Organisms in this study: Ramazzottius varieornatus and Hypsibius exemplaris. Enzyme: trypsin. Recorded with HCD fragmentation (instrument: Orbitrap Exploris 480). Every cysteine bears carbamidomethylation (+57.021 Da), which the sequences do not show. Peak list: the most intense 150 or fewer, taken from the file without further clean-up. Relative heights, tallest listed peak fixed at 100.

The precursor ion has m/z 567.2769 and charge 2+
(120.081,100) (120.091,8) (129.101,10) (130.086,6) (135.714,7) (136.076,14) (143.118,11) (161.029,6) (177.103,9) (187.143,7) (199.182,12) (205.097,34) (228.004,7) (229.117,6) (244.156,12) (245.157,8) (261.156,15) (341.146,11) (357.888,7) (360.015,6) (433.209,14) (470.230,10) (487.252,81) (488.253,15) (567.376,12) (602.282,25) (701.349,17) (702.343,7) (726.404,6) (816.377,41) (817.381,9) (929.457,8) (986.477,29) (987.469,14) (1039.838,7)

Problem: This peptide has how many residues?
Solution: It contains 10 residues.

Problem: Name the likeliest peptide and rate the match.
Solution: FGLDVDPENK
Confidence: confident

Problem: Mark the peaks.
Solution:
120.081,imm. F
129.101,y1-H2O
130.086,y1-NH3
177.103,a2
205.097,b2
229.117,internal LD
261.156,y2
341.146,internal PEN
433.209,b4
470.230,y4-NH3
487.252,y4
488.253,y4 M+1
602.282,y5
701.349,y6
816.377,y7
817.381,y7 M+1
929.457,y8
986.477,y9

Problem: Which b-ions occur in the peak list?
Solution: b2 and b4.

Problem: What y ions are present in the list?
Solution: y2, y4, y5, y6, y7, y8 and y9.

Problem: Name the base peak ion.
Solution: The signal at m/z 120.081 corresponds to imm. F, namely the immonium ion of phenylalanine.